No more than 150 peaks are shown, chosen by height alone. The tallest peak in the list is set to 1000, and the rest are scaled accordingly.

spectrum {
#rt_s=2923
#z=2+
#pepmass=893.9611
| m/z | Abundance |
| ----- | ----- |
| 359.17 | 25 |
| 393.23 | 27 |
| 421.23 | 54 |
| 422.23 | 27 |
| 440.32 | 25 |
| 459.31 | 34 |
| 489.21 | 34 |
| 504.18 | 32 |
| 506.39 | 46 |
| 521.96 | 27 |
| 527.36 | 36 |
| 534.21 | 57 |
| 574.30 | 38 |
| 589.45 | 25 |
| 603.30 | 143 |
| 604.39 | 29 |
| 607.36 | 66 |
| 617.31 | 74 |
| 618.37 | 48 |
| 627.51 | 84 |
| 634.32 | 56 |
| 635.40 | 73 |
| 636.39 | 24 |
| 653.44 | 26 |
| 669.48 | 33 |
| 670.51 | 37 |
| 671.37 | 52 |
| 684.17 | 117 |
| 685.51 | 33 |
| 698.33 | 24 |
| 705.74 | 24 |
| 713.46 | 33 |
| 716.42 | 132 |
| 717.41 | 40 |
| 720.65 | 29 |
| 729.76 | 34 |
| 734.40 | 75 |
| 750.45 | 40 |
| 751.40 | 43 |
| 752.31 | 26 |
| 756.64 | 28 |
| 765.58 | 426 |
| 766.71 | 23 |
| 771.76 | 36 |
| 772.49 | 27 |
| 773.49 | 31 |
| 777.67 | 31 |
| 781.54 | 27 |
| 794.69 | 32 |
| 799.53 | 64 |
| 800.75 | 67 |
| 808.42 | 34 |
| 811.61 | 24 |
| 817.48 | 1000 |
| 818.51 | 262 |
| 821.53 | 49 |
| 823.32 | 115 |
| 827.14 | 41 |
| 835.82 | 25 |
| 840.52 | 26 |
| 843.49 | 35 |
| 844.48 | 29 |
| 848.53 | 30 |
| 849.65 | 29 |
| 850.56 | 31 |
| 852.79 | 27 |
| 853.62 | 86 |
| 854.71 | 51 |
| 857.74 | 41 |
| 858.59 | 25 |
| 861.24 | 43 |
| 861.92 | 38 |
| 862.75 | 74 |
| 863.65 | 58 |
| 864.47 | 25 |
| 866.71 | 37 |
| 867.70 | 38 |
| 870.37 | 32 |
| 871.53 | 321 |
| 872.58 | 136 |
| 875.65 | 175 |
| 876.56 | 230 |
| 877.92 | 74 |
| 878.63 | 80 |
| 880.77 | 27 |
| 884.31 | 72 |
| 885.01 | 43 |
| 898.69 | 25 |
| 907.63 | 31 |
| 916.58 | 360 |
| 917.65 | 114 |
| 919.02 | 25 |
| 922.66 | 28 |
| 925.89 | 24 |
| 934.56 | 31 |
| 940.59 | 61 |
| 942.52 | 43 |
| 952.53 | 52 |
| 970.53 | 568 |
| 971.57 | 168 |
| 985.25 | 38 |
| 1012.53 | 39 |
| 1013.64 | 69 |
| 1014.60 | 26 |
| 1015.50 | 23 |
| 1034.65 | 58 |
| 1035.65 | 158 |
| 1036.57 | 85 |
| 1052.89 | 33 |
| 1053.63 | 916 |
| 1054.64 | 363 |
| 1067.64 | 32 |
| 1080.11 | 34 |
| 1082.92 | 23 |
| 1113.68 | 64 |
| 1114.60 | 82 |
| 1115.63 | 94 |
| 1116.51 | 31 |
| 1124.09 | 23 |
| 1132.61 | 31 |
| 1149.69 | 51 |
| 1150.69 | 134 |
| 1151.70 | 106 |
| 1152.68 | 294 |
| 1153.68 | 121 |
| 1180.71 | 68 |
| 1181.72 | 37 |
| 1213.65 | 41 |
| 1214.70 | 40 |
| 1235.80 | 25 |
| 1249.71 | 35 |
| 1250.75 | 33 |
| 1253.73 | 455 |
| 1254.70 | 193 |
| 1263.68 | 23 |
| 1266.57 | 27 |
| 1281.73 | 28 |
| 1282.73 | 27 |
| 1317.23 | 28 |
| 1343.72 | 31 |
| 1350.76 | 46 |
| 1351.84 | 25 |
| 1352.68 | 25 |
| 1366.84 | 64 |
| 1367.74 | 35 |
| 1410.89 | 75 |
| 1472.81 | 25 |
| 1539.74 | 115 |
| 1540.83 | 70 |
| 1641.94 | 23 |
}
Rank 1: AADYITVHVPLTEETK
Confidence in the match: 99%
Elemental formula: C80H127N19O27; Calculated monoisotopic mass: 1785.9149 Da; Error: -4.0 ppm; Intensity explained: 60%; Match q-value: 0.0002; Measured neutral mass: 1785.908 Da; Stretches of unproven order: T15-K16
Peak labels:
817.48	y7
916.58	y8
1053.63	y9
1152.68	y10
1253.73	y11
627.51	y11^2+
1366.84	y12
684.17	y12^2+
765.58	y13^2+
823.32	y14^2+
421.23	b4
534.21	b5
635.40	b6
734.40	b7
871.53	b8
970.53	b9
1067.64	b10
1180.71	b11
1281.73	b12
1539.74	b14
1035.65	y9-H2O
617.31	b6-H2O
716.42	b7-H2O
952.53	b9-H2O
1263.68	b12-H2O
393.23	a4
636.39	b6 13C
717.41	b7-H2O 13C
818.51	y7 13C
872.58	b8 13C
917.65	y8 13C
971.57	b9 13C
1054.64	y9 13C
1153.68	y10 13C
1181.72	b11 13C
1254.70	y11 13C
1282.73	b12 13C
1367.74	y12 13C
1540.83	b14 13C

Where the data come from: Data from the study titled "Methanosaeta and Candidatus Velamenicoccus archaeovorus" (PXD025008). The sample: run type: fraction series; organism: Methanosaeta and Candidatus Velamenicoccus archaeovorus (enrichment culture); material: cells; medium: methanogenic medium with limonene as carbon source; extract: 10 000 S pellet (10kS cells); fraction: gel slice 04. The protease used was trypsin. MS instrument: LTQ Orbitrap Velos | fragmentation: CID. The fragment scans are low resolution (about ±0.5 m/z).